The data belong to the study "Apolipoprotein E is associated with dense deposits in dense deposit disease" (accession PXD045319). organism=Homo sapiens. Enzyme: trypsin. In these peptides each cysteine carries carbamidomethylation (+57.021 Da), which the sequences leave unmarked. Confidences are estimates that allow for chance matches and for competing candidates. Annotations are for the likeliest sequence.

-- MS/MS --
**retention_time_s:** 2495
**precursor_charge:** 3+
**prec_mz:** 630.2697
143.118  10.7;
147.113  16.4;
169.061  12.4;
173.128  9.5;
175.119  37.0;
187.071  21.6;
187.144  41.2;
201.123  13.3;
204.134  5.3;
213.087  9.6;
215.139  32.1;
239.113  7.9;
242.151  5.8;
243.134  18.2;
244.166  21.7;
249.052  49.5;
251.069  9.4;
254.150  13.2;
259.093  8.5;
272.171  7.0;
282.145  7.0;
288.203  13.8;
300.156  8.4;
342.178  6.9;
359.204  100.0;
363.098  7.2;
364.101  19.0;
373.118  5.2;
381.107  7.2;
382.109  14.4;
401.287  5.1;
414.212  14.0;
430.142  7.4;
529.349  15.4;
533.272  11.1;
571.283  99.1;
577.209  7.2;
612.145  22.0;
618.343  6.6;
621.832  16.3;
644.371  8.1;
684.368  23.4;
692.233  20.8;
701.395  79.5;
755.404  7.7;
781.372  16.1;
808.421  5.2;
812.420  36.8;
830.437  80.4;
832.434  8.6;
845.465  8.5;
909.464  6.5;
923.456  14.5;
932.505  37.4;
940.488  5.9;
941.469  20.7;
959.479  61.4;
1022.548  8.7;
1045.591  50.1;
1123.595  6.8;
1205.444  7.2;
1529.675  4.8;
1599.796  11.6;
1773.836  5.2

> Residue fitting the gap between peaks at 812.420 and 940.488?
The step is 128.068; glutamine (Q) has residue mass 128.059 and matches it.

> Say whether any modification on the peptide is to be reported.
No, there is none to report.

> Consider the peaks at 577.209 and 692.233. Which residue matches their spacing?
Between the peaks lies a gap of 115.024, matching aspartate (D), for which the residue mass is 115.027.

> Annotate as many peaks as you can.
175.119 y1, 242.151 GAL internal, 342.178 y3-NH3, 359.204 y3, 373.118 PCD internal, 430.142 DGPC internal, 571.283 y5, 577.209 b5, 684.368 y6, 692.233 b6, 755.404 y7, 812.420 y8, 923.456 y9-NH3, 940.488 y9, 1205.444 b11

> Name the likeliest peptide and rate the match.
FDGPCDPCQGALPDPSR, probability 0.99
Looks chimeric with: EGLEEGDQILR/2 at m/z 629.82, with 187.071 b2, 288.203 y2, 300.156 b3, 401.287 y3, 529.349 y4, 644.371 y5, 701.395 y6, 830.437 y7, 959.479 y8